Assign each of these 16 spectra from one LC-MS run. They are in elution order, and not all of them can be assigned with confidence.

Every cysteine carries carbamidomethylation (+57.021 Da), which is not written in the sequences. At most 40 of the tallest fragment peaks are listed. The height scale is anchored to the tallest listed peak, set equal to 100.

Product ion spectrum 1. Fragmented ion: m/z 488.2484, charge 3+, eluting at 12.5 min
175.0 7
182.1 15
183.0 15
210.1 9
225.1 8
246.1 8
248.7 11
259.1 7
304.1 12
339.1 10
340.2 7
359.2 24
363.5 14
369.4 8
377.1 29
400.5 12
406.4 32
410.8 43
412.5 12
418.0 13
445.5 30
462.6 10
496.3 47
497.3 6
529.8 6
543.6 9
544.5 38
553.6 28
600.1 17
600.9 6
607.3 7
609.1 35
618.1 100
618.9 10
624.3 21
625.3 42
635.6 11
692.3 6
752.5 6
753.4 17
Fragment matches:
- y1 +R, 175.0
- y2 +A, 246.1
- y3 +L, 359.2
- y4 +H, 496.3
- y4++, 248.7
- y5 +Q(deam), 625.3
- y6 +K, 753.4
- y6++, 377.1
- y9++ +ESH, 553.6
- y10++ +E, 618.1
- b10++, 609.1
- y5-H2O, 607.3
- b2-H2O, 210.1
- b3-H2O, 339.1
- b6-H2O, 692.3
- b7-H2O++, 410.8
- y7++ or y11+++, 445.5
- y4 isotope, 497.3
Leading candidate: QVEESHKQ(deam)HLAR
Certainty: good, 95%
Mods: deamidation on Q8; Calculated mass: 1461.7324 Da; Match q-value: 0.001; Order taken from the database: Q1-V2, E4-H6

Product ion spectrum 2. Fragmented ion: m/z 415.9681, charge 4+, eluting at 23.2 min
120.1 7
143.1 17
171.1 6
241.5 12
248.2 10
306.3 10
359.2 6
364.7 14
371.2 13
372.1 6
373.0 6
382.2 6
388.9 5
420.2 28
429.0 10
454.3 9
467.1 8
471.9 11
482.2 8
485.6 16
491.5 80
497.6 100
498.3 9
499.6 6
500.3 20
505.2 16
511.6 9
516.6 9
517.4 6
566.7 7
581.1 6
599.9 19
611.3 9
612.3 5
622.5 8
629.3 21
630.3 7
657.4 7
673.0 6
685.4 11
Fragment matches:
- y3 +SHK, 371.2
- y4 +E, 500.3
- y5 +E, 629.3
- y6++ +V, 364.7
- y7++ +Q(deam), 429.0
- y9++ +FK, 566.7
- y12+++ +ETK, 497.6
- b2 +GL, 171.1
- b9++, 516.6
- y4-H2O, 482.2
- y5-H2O, 611.3
- a2 or y2++, 143.1
- imm F, 120.1
- y5 isotope, 630.3
Leading candidate: GLETKFKQ(deam)VEESHK
Certainty: fair, 80%
Also possible: GLETKFKQVEESHK via the M+1 peak [speculative, 10%]
Protein's organism: Mus musculus

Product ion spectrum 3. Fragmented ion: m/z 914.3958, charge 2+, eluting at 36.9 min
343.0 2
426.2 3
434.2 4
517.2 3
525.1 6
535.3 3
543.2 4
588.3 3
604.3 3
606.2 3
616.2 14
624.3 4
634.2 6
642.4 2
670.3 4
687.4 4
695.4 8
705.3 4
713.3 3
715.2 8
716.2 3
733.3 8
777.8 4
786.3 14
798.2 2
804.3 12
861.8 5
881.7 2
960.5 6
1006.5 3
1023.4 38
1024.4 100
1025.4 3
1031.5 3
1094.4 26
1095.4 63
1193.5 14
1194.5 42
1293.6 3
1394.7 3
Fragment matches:
- y5, 670.3
- y6 +Q, 798.2
- y8 +PQ(deam), 1024.4
- y9 +A, 1095.4
- y10 +V, 1194.5
- y11 +V, 1293.6
- y12 +T, 1394.7
- y13++ +C, 777.8
- b3 +CIC, 434.2
- b4 +T, 535.3
- b5 +V, 634.2
- b6 +V, 733.3
- b7 +A, 804.3
- y8-H2O, 1006.5
- b4-H2O, 517.2
- b5-H2O, 616.2
- b6-H2O, 715.2
- b7-H2O, 786.3
- a5, 606.2
- a6, 705.3
- b6-H2O isotope, 716.2
- y8 isotope, 1025.4
Leading candidate: CICTVVAPQ(deam)QTM(ox)CSR
Certainty: fair, 80%
Also possible: CICTVVAPQQ(deam)TM(ox)CSR [speculative, 15%]

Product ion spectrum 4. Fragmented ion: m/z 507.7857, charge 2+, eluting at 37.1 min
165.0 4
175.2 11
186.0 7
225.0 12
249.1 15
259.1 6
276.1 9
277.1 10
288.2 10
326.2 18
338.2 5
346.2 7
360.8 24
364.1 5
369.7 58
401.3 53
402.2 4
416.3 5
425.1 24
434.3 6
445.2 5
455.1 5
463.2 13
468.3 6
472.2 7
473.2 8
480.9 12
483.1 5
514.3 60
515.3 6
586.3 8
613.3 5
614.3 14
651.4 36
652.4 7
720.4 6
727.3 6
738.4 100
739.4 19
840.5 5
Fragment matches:
- y1 +R, 175.2
- y2 +I, 288.2
- y3 +I, 401.3
- y4 +I, 514.3
- y5 +H, 651.4
- y5++, 326.2
- y6 +S, 738.4
- y6++, 369.7
- y7++ +Q(deam), 434.3
- b2 +FQ(deam), 277.1
- b3 +S, 364.1
- b5 +HI, 614.3
- b6 +I, 727.3
- b7 +I, 840.5
- y6-H2O, 720.4
- y6-H2O++, 360.8
- b2-H2O, 259.1
- b3-H2O, 346.2
- b4-H2O, 483.1
- a2, 249.1
- a4, 473.2
- a5, 586.3
- y3 isotope, 402.2
- y4 isotope, 515.3
- y5 isotope, 652.4
- y6 isotope, 739.4
Leading candidate: FQ(deam)SHIIIR
Certainty: firm, 99%
Mods: deamidation on Q2; Calculated mass: 1013.5658 Da; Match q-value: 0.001; Order taken from the database: none

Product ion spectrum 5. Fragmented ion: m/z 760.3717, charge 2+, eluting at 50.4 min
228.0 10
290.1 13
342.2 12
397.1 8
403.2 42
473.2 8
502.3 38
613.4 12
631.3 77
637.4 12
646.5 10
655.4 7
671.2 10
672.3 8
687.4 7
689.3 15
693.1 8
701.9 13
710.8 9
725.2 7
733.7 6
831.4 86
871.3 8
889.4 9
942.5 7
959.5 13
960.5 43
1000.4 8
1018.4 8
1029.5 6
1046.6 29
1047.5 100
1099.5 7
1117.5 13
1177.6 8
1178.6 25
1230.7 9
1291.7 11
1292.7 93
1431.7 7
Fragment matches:
- y2 +DR, 290.1
- y3 +L, 403.2
- y4 +V, 502.3
- y5 +E, 631.3
- y7 +SI, 831.4
- y8 +Q(deam), 960.5
- y9 +S, 1047.5
- y10 +M, 1178.6
- y11 +N, 1292.7
- y12++ +Q, 710.8
- b2 +VQ, 228.0
- b3 +N, 342.2
- b4 +M, 473.2
- b6 +SQ(deam), 689.3
- b8 +SI, 889.4
- b9 +E, 1018.4
- b10 +V, 1117.5
- b11 +L, 1230.7
- y5-H2O, 613.4
- y8-H2O, 942.5
- y9-H2O, 1029.5
- y12-H2O++, 701.9
- b6-H2O, 671.2
- b8-H2O, 871.3
- b9-H2O, 1000.4
- b10-H2O, 1099.5
Leading candidate: VQNMSQ(deam)SIEVLDR
Certainty: good, 95%
Mods: deamidation on Q6; Calculated mass: 1518.7348 Da; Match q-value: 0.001; Order taken from the database: S7-I8, D12-R13

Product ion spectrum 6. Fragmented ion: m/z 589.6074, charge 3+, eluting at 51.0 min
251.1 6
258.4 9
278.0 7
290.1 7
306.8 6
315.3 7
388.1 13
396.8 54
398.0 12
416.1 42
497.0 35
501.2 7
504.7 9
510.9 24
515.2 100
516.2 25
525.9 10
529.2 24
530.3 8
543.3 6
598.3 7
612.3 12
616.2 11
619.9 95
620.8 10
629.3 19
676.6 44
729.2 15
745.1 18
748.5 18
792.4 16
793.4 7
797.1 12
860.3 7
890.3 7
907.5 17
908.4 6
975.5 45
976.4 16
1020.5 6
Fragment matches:
- y2 +DR, 290.1
- y4 +PK, 515.2
- y4++, 258.4
- y5 +N, 629.3
- y5++, 315.3
- y6 +Y, 792.4
- y6++, 396.8
- y7 +D, 907.5
- y8 +L, 1020.5
- y8++, 510.9
- y10++ +SM, 619.9
- y11++ +I, 676.6
- y12++ +H, 745.1
- y12+++, 497.0
- b3 +(fo)-YSH, 416.1
- b4 +I, 529.2
- b5 +S, 616.2
- b7 +ML, 860.3
- b8 +D, 975.5
- b13++, 797.1
- y5-NH3, 612.3
- y7-NH3, 890.3
- b5-H2O, 598.3
- b6-H2O, 729.2
- a2, 251.1
- a3, 388.1
- a4, 501.2
- y4 isotope, 516.2
- b4 isotope, 530.3
- y6 isotope, 793.4
- y7 isotope, 908.4
- b8 isotope, 976.4
Leading candidate: (fo)-YSHISMLDYNPKDR
Certainty: good, 90%
Mods: formylation on the N-terminus; Calculated mass: 1765.8094 Da; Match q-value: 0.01; Order taken from the database: Y1-S2, P11-K12

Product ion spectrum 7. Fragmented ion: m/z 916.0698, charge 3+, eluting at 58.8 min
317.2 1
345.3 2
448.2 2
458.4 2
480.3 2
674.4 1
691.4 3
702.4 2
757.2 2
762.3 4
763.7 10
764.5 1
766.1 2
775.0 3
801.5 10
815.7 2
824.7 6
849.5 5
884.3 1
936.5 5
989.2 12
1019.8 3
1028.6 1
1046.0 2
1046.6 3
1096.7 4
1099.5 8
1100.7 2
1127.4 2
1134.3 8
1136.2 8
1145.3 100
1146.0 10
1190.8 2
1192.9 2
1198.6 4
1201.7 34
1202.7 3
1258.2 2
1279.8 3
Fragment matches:
- y4, 448.2
- y6 +QD, 691.4
- y7 +A, 762.3
- y9 +SS, 936.5
- y10 +Y, 1099.5
- y11 +V, 1198.6
- y17++, 989.2
- y18++ +N, 1046.0
- y19++ +T, 1096.7
- y20++ +P, 1145.3
- y21++ +L, 1201.7
- y23++ +GV, 1279.8
- b4, 345.3
- b14++, 775.0
- b15++ +V, 824.7
- y20-H2O++, 1136.2
- b14-H2O++, 766.1
- y10 isotope, 1100.7
Leading candidate: STGVLPTNPEESWQVYSSAQDSEGR, carrying a sodium ion in place of a proton (+21.982 Da) at an undetermined site
Certainty: good, 90%

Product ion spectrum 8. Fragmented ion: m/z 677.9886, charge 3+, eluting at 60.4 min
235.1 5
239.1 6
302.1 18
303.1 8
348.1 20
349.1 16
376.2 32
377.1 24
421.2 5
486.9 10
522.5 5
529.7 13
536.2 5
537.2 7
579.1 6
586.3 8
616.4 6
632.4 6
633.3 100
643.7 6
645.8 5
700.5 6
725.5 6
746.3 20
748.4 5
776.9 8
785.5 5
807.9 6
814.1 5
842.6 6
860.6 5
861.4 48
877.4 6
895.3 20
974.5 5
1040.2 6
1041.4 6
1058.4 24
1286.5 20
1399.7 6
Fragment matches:
- y4, 536.2
- y5 +P, 633.3
- y6 +I, 746.3
- y7 +D, 861.4
- y8 +I, 974.5
- b6++, 302.1
- b8 +YE, 895.3
- b9 +Y, 1058.4
- b9++, 529.7
- b10++ +I, 586.3
- b11 +D, 1286.5
- b11++, 643.7
- b12 +I, 1399.7
- b12++, 700.5
- b9-NH3, 1041.4
Leading candidate: QTNASTYEYIDIPFQNK
Certainty: good, 90%
Mods: none; Calculated mass: 2030.9585 Da; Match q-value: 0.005; Termini: one end was not made by the enzyme; Order taken from the database: Q1-T6, Y7-E8, F14-K17

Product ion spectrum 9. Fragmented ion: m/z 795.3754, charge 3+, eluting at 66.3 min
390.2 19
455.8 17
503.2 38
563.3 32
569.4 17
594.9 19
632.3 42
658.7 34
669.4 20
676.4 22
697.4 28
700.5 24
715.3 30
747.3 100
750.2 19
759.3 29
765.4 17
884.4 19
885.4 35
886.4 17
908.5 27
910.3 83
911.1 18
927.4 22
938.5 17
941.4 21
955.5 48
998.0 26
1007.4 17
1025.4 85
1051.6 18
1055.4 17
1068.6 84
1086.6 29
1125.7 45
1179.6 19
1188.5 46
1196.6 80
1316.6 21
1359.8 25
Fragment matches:
- y3 +QSR, 390.2
- y4 +L, 503.2
- y5 +E, 632.3
- y6 +D, 747.3
- y7 +Y, 910.3
- y7++, 455.8
- y8 +D, 1025.4
- y9 +Y, 1188.5
- y9++, 594.9
- y11 +GA, 1316.6
- y11++, 658.7
- y12++ +I, 715.3
- y15++ +QEE, 908.5
- y18++ +NEL, 1086.6
- b5, 569.4
- b6 +Q, 697.4
- b8 +EE, 955.5
- b9 +I, 1068.6
- b10 +G, 1125.7
- b10++, 563.3
- b11 +A, 1196.6
- b12 +Y, 1359.8
- b16++, 941.4
- b17++ +L, 998.0
- y8-H2O, 1007.4
- b8-NH3, 938.5
- b9-NH3, 1051.6
- b11-NH3, 1179.6
- a6, 669.4
Leading candidate: VLNELQEEIGAYDYDELQSR
Certainty: firm, 99%
Mods: none; Calculated mass: 2383.1179 Da; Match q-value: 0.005; Termini: one end was not made by the enzyme; Order taken from the database: V1-L2, N3-L5, Q18-R20

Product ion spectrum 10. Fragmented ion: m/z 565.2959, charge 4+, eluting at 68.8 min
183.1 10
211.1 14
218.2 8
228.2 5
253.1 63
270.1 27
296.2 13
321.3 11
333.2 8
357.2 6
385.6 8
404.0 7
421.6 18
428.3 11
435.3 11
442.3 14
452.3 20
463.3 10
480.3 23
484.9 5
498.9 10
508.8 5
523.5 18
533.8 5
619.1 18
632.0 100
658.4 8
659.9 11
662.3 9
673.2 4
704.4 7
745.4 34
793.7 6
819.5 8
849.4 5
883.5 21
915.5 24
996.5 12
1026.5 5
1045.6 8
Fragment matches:
- y2 +AK, 218.2
- y3 +D, 333.2
- y9++, 533.8
- y11++ +PV, 632.0
- y11+++, 421.6
- y13++ +LI, 745.4
- y14++ +P, 793.7
- y17+++ +ELR, 662.3
- b3 +(fo)-MDE, 404.0
- b5 +LR, 673.2
- b6++ +P, 385.6
- b7 +L, 883.5
- b7++, 442.3
- b8 +I, 996.5
- b8++, 498.9
- y16+++ or b15+++, 619.1
Leading candidate: (fo)-MDELRPLIPVLEEYKADAK
Certainty: fair, 75%
Also possible: something else [speculative, 25%]

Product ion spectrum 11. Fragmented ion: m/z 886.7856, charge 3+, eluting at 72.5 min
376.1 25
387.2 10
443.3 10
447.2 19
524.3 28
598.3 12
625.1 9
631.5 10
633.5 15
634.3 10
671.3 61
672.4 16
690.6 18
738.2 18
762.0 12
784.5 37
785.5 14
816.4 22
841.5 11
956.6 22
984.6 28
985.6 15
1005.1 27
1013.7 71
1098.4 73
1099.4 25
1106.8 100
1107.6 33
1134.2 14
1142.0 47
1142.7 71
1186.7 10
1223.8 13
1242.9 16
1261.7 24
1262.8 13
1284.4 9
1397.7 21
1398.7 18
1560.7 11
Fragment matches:
- y3 +VIR, 387.2
- y4 +H, 524.3
- y5 +F, 671.3
- y6 +L, 784.5
- y7++ +T, 443.3
- y8 +V, 984.6
- y10 +YN, 1261.7
- y10++, 631.5
- y16++, 956.6
- y17++ +N, 1013.7
- y18++ +W, 1106.8
- y19++ +A, 1142.0
- y19+++, 762.0
- y20++ +Y, 1223.8
- y20+++, 816.4
- b3 +(fo)-ALY, 376.1
- b4 +A, 447.2
- b11, 1284.4
- b12 +L, 1397.7
- b13 +Y, 1560.7
- b21++, 1242.9
- b12-H2O++, 690.6
- y18+++ or y12++, 738.2
- y5 isotope, 672.4
- y6 isotope, 785.5
- y8 isotope, 985.6
- y10 isotope, 1262.8
- b12 isotope, 1398.7
Leading candidate: (fo)-ALYAWNNGHQTLYNVTLFHVIR
Certainty: good, 90%
Mods: formylation on the N-terminus; Calculated mass: 2657.3503 Da; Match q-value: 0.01; Order taken from the database: A1-L2, N7-T11, V20-I21

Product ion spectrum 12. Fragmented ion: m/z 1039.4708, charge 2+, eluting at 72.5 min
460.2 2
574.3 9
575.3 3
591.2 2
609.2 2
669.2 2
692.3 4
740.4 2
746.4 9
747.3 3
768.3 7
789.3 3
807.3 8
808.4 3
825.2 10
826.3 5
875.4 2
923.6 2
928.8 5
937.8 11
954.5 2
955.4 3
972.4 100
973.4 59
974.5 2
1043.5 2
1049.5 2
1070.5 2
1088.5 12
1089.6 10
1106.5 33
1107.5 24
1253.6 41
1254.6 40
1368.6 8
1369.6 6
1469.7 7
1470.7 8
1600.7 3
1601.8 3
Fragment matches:
- y4, 574.3
- y6 +GD, 746.4
- y7 +E, 875.4
- y8 +P, 972.4
- y9 +A, 1043.5
- y11 +PL, 1253.6
- y12 +D, 1368.6
- y13 +T, 1469.7
- b5, 609.2
- b7 +TD, 825.2
- b10 +PLA, 1106.5
- y8-H2O, 954.5
- y8-NH3, 955.4
- b5-H2O, 591.2
- b6-H2O, 692.3
- b7-H2O, 807.3
- b10-H2O, 1088.5
- y16++ or b17++, 937.8
- y4 isotope, 575.3
- y6 isotope, 747.3
- b7-H2O isotope, 808.4
- b7 isotope, 826.3
- y8 isotope, 973.4
- b10-H2O isotope, 1089.6
- b10 isotope, 1107.5
- y11 isotope, 1254.6
- y12 isotope, 1369.6
- y13 isotope, 1470.7
Leading candidate: FGSWMTDPLAPEGDNRVW
Certainty: firm, 99%
Mods: none; Calculated mass: 2076.9364 Da; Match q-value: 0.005; Termini: one end was not made by the enzyme; Order taken from the database: F1-M5, P8-L9, G13-D14, N15-W18

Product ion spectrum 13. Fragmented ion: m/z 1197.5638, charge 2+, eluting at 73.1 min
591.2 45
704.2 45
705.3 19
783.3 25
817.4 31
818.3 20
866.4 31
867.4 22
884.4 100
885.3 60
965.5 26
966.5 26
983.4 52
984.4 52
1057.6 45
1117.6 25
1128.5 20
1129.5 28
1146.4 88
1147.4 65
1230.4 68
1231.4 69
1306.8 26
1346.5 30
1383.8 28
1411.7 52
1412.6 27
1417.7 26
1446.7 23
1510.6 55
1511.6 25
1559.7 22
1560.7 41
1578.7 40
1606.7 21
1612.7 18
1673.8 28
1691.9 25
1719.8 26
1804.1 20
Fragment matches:
- y8, 783.3
- y9 +T, 884.4
- y10 +V, 983.4
- y11 +Y, 1146.4
- y14 +GTL, 1417.7
- b6, 591.2
- b7 +I, 704.2
- b8 +I, 817.4
- b13, 1411.7
- b14 +V, 1510.6
- y10-H2O, 965.5
- y11-H2O, 1128.5
- y11-NH3, 1129.5
- y15-H2O, 1559.7
- y16-NH3, 1673.8
- b11-H2O, 1117.6
- b12-H2O, 1230.4
- b7 isotope, 705.3
- b8 isotope, 818.3
- y9 isotope, 885.3
- y11 isotope, 1147.4
- b13 isotope, 1412.6
- b14 isotope, 1511.6
Leading candidate: (fo)-SAGEAFIICGTLYVTNGYSGGTK
Certainty: tentative, 40%
Also possible: something else [tentative, 60%]

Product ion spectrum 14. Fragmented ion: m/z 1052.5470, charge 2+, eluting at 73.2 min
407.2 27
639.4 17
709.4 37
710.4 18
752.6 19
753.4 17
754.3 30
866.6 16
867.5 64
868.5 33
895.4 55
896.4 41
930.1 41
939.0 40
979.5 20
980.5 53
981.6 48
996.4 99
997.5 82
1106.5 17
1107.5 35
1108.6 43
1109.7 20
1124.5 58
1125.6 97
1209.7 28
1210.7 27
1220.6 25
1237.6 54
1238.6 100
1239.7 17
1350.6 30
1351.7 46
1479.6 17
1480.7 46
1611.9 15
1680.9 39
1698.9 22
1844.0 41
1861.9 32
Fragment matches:
- y6, 709.4
- y7 +W, 895.4
- y8 +T, 996.4
- y9 +Q, 1124.5
- y10 +L, 1237.6
- y11 +I, 1350.6
- y12 +Q(deam), 1479.6
- y16++, 939.0
- b7, 754.3
- b8 +I, 867.5
- b9 +L, 980.5
- b10 +Q, 1108.6
- b11 +T, 1209.7
- y8-NH3, 979.5
- y9-H2O, 1106.5
- y9-NH3, 1107.5
- y10-NH3, 1220.6
- y3 or b4-H2O, 407.2
- y6 isotope, 710.4
- b8 isotope, 868.5
- b10 isotope, 1109.7
Leading candidate: LDPVSLQ(deam)ILQTWNTSYPK
Certainty: good, 85%
Also possible: something else [speculative, 15%]
Mods: deamidation on Q7; Calculated mass: 2103.0888 Da; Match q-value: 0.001; Order taken from the database: L1-D2, P3-L6, N13-K18

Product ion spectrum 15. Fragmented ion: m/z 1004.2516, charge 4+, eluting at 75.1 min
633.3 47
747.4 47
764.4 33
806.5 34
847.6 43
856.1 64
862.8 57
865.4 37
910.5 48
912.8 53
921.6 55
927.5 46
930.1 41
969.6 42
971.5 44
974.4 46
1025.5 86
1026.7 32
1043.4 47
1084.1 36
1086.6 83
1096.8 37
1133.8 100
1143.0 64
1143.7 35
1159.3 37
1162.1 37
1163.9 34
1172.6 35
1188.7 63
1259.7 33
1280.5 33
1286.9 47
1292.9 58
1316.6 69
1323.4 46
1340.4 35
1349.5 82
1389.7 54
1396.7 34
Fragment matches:
- y6, 747.4
- y7 +Y, 910.5
- y8 +D, 1025.5
- y9 +Y, 1188.7
- y10 +A, 1259.7
- y11 +G, 1316.6
- y19++, 1143.0
- y22++ +TSV, 1286.9
- b16++, 921.6
- b18++ +NE, 1043.4
- b20++ +LQ, 1163.9
- b22++ +EE, 1292.9
- b23++ +I, 1349.5
- b8-H2O or b17-H2O++, 969.6
- b9 or y18++, 1086.6
- y8 isotope, 1026.7
Leading candidate: LVLQFKEEVQNLTSVLNELQEEIGAYDYDELQSR via the M+1 peak
Certainty: fair, 70%
Also possible: LVLQFKEEVQN(deam)LTSVLNELQEEIGAYDYDELQSR [speculative, 5%]; LVLQFKEEVQNLTSVLN(deam)ELQEEIGAYDYDELQSR [speculative, 5%]; something else [speculative, 20%]

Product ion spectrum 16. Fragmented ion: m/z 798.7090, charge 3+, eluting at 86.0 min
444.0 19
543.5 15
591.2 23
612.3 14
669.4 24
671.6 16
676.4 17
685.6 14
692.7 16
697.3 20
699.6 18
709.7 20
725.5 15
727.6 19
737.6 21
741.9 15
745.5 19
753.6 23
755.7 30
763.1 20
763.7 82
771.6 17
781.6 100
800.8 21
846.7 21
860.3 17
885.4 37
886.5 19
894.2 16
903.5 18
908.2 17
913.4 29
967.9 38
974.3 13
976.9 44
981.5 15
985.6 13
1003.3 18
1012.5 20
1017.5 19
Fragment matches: none
Leading candidate: no confident match

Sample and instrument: Species in the dataset: Mus musculus and Rattus norvegicus. Experimental condition: method: Orbitrap Elite, nanoLC-MS/MS, CID top-10, positive; genotype: wild type; treatment: affinity purification with anti-His-tag antibody. Peptides were produced with trypsin as the protease. Fragmentation by CID. MS2 resolution: low (0.5 m/z tolerance).